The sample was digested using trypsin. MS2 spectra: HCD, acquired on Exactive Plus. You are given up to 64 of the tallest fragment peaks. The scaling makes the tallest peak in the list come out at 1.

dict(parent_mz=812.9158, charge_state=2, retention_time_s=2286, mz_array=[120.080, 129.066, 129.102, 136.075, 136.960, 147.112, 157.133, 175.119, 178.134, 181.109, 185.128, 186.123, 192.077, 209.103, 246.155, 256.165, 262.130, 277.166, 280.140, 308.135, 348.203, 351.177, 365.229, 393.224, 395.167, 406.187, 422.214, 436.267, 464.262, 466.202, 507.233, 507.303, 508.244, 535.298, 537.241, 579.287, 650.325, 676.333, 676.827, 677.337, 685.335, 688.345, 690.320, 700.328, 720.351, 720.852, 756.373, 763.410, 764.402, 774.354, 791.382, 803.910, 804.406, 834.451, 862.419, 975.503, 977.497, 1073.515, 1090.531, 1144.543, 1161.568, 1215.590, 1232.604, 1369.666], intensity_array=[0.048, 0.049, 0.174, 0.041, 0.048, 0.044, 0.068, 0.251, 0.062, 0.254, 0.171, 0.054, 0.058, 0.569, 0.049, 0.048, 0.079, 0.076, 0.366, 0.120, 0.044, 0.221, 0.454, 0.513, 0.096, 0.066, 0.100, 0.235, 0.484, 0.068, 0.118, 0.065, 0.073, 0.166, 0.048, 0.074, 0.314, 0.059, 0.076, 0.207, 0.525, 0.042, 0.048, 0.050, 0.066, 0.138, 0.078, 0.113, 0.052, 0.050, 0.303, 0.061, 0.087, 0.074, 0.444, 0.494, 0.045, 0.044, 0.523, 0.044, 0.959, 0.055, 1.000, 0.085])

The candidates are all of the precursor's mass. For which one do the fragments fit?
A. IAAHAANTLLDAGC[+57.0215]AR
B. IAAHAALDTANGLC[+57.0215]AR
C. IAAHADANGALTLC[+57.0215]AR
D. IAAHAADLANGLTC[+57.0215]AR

Best fit: D
The b and y ions that match come to 15 for A, 17 for B, 16 for C and 23 for D.

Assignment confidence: confident
Interpreted peaks: 157.133 a2, 175.119 y1, 181.109 int. AH-CO, 185.128 b2, 209.103 int. AH, 246.155 y2, 256.165 b3, 280.140 int. AAH, 351.177 int. AAHA, 365.229 a4, 393.224 b4, 395.167 int. HAAD, 406.187 y3, 436.267 a5, 464.262 b5, 507.233 y4, 507.303 a6, 535.298 b6, 650.325 b7, 676.333 y13-H2O(2+), 676.827 y13-NH3(2+), 677.337 y6, 685.335 y13(2+), 720.852 y14(2+), 756.373 y15(2+), 763.410 b8, 774.354 y7-NH3, 791.382 y7, 803.910 p-H2O(2+), 804.406 p-NH3(2+), 834.451 b9, 862.419 y8, 975.503 y9, 1090.531 y10, 1144.543 y11-NH3, 1161.568 y11, 1232.604 y12, 1369.666 y13